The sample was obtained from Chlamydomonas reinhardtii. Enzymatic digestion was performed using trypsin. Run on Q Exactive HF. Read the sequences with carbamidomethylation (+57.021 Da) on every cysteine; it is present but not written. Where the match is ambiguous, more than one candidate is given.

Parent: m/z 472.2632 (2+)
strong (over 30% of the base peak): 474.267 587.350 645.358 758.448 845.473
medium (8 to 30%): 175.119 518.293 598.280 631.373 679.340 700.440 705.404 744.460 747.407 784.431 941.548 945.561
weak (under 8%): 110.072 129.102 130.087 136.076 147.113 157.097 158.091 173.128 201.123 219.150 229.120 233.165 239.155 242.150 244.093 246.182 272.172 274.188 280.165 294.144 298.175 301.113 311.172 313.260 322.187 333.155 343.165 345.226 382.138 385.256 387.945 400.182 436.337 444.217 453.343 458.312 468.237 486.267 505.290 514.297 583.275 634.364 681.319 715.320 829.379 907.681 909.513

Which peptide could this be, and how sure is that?
ENILEAVR - 99%

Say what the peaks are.
m/z 158.091: y1-17
m/z 175.119: y1
m/z 244.093: b2
m/z 274.188: y2
m/z 345.226: y3
m/z 474.267: y4
m/z 587.350: y5
m/z 700.440: y6

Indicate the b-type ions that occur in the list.
b2.

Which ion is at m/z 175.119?
That's y1 at m/z 175.119, in other words the last residue (R), charge 1+.

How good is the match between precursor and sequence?
Calculation gives m/z 472.2640, hence an error of -1.7 ppm.

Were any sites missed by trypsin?
Zero missed sites.